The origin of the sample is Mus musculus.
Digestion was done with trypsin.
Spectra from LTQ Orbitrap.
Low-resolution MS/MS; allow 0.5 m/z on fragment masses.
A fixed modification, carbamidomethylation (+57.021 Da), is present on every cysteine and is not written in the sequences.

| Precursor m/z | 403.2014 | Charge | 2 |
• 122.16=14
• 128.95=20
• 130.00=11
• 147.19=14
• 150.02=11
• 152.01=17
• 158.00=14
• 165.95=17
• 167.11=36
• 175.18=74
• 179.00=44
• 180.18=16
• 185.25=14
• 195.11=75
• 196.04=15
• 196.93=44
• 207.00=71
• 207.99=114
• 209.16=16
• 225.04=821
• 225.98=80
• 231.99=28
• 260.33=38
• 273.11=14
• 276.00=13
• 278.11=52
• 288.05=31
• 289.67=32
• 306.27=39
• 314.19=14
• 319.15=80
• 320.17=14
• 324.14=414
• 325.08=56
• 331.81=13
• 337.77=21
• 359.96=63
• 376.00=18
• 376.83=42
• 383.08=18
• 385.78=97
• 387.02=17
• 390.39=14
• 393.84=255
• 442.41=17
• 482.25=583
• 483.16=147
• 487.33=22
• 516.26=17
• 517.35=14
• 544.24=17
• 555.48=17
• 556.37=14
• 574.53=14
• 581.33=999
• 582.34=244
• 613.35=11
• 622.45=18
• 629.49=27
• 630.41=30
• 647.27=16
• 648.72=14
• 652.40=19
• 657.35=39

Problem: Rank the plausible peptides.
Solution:
- SHVYSGR: almost certain, 99%

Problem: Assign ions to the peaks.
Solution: y1+ 175.18, b2-H2O+ 207.00, b2+ 225.04, y2+ 231.99, b3-H2O+ 306.27, y3+ 319.15, b3+ 324.14, prec-H2O++ 393.84, y4+ 482.25, y4+ iso1 483.16, b4+ 487.33, y5+ 581.33, y5+ iso1 582.34